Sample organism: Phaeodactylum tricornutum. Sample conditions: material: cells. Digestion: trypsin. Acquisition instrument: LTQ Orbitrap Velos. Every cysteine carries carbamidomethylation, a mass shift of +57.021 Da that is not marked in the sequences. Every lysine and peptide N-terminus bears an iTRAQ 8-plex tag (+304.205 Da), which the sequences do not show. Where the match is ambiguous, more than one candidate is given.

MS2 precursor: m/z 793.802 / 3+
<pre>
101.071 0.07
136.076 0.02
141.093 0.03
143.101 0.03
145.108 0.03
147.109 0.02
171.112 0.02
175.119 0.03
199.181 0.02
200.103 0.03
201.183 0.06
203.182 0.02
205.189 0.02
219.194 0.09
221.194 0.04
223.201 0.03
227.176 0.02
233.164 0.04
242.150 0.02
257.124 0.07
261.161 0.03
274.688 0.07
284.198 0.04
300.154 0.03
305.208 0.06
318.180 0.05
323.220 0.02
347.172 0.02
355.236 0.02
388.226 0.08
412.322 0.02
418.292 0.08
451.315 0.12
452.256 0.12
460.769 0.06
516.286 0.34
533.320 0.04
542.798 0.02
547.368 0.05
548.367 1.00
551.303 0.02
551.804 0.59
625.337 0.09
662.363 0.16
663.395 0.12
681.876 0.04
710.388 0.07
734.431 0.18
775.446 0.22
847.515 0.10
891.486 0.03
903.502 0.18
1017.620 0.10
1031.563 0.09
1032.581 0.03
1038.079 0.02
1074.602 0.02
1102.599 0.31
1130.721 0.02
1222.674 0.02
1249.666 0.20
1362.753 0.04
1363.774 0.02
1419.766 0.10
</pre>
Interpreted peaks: 451.315: y1, 548.367: y2, 274.688: y2++, 663.395: y3, 734.431: y4, 847.515: y5, 1017.620: y7, 418.292: b1, 533.320: b2, 662.363: b3, 775.446: b4, 903.502: b5, 1031.563: b6, 1102.599: b7, 1249.666: b8, 1362.753: b9, 1419.766: b10, 1074.602: a7, 171.112: int IG, 199.181: int LL-CO, 200.103: int QA, 227.176: int LL, 242.150: int IQ, 257.124: int QQ, 284.198: int IGL, 300.154: int LAD, 318.180: int FIG, 347.172: int QAF, 101.071: imm. Q
Likeliest peptide: LDEIQQAFIGLLADPK
Estimated probability: 0.99
Alternatives: n/a
Formula: C95[13C]14H179N25[15N]2O31
Share of listed intensity explained: 61%
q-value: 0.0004
Source protein: Non-specific serine/threonine protein kinase (PHATRDRAFT_47791, B7G4X3)
Protein positions: 1153-1168
Taxon: Phaeodactylum tricornutum
Observed mass: 2378.384 Da